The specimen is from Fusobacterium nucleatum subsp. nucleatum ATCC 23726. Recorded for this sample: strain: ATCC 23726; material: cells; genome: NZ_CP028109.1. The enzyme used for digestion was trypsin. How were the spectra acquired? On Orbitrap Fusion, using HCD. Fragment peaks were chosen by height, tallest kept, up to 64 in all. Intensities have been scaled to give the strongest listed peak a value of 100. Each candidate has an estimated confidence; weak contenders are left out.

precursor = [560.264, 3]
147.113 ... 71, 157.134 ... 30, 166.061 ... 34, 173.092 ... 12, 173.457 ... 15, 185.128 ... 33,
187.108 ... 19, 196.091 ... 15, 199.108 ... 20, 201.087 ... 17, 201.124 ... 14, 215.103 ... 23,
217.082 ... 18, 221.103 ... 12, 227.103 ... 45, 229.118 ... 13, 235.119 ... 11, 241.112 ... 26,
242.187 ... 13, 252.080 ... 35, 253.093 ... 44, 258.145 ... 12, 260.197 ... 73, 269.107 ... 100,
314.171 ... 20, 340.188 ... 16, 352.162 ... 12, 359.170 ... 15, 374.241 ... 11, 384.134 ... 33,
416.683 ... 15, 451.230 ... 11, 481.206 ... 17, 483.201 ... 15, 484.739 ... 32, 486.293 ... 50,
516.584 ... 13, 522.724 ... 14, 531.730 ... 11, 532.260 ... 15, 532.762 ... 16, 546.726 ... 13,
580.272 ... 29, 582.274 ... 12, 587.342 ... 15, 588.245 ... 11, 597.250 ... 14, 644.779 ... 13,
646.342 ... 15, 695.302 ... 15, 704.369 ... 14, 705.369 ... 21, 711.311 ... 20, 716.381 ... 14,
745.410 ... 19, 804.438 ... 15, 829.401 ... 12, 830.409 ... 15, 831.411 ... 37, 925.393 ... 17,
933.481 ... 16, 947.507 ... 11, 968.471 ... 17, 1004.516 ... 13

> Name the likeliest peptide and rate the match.
  MHDVVEHN[Deamidated]ETPELK (almost certain, 99%)

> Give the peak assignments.
ion	m/z
y1	147.113
a2	241.112
y2-H2O	242.187
y2	260.197
b2	269.107
internal DVV	314.171
internal PEL	340.188
internal HDV	352.162
b3	384.134
internal HDVV	451.230
internal VEHN[Deamidated]	481.206
b4	483.201
y8^2	484.739
y4	486.293
y13^3	516.584
b9^2	546.726
b5	582.274
y5	587.342
b10-H2O^2	588.245
b10^2	597.250
b6	711.311
y6	716.381
y7	831.411
y8	968.471